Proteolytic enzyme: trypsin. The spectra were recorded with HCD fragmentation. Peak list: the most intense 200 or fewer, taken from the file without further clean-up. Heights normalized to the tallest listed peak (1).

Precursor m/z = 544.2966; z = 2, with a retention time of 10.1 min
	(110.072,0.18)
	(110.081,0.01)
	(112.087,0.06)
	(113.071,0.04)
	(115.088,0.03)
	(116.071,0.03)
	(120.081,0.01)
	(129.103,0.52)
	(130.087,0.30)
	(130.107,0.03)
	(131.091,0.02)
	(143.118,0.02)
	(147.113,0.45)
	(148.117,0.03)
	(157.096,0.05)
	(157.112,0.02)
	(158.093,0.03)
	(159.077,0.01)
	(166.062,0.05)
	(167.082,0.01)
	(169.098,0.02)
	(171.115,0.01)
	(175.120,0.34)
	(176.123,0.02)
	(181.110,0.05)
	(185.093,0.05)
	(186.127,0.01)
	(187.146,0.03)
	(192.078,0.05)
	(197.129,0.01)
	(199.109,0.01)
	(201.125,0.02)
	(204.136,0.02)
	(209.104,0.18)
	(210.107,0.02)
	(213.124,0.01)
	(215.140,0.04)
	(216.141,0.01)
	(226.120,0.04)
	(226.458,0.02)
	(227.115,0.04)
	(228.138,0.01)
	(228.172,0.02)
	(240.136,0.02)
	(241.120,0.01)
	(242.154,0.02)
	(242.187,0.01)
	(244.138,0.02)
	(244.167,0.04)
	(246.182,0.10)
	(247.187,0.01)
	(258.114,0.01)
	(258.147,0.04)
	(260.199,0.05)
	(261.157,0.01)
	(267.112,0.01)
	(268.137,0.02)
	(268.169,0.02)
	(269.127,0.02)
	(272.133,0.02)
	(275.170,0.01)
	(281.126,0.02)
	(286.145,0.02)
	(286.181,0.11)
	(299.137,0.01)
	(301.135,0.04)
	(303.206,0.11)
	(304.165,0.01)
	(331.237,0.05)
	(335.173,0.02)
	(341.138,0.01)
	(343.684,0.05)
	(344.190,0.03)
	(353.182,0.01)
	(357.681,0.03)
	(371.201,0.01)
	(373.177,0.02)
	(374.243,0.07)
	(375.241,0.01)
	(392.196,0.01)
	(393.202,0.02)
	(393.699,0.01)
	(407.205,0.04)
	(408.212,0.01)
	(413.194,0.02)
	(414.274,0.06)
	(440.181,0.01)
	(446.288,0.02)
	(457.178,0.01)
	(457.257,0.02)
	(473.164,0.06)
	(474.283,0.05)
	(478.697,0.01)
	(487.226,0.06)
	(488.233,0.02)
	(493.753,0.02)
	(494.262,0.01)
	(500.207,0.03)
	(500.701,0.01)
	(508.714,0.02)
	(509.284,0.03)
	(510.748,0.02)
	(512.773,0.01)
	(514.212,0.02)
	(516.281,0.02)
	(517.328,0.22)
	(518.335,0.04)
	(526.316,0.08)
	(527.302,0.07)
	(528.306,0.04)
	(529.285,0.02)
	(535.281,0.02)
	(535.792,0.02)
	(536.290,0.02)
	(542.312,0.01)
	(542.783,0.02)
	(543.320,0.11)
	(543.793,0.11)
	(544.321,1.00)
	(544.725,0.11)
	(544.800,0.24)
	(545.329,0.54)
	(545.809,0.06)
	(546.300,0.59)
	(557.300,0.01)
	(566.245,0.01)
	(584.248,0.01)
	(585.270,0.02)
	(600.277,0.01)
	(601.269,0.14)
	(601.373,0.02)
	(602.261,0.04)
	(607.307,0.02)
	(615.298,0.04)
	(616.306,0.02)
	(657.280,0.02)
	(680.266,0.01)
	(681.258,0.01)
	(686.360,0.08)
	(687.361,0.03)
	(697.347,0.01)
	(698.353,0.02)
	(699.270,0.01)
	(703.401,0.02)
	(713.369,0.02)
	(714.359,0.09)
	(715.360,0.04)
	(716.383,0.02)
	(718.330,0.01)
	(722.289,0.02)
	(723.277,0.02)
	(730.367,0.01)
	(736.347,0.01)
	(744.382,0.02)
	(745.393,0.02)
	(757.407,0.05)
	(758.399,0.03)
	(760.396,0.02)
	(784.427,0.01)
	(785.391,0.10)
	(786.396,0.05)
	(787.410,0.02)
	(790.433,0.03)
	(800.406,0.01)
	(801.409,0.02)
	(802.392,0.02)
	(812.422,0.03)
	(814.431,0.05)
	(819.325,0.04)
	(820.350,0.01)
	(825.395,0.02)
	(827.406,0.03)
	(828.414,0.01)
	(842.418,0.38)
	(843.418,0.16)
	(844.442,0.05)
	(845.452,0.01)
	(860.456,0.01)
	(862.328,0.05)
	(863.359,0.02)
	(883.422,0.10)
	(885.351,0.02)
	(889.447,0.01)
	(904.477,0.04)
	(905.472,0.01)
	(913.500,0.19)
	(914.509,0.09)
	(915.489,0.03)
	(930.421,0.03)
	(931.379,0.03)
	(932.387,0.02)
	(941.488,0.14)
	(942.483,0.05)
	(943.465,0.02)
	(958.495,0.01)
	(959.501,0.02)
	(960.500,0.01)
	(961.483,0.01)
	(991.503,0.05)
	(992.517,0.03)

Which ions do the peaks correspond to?
147.11 y1; 246.18 y2; 303.21 y3; 374.24 y4; 244.17 y5²⁺; 601.37 y6; 716.38 y7; 844.44 y8; 244.14 b2; 487.23 b4; 601.27 b5; 301.14 b5²⁺; 714.36 b6; 357.68 b6²⁺; 785.39 b7; 393.20 b7²⁺; 842.42 b8; 941.49 b9; 129.10 y1-H2O; 130.09 y1-NH3; 228.17 y2-H2O; 286.18 y3-NH3; 227.12 b2-NH3; 584.25 b5-NH3; 825.40 b8-NH3; 413.19 b8-NH3²⁺; 686.36 a6; 535.79 parent-NH3²⁺; 112.09 imm. R-NH3; 130.11 y1-H2O M+1; 131.09 y1-NH3 M+1; 148.12 y1 M+1; 247.19 y2 M+1; 488.23 b4 M+1; 536.29 parent-NH3²⁺ M+1; 687.36 a6 M+1; 715.36 b6 M+1; 786.40 b7 M+1; 843.42 b8 M+1; 845.45 y8 M+1; 942.48 b9 M+1

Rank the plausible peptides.
SRQDNIAGVK
Estimated confidence: 0.99
Close rivals: none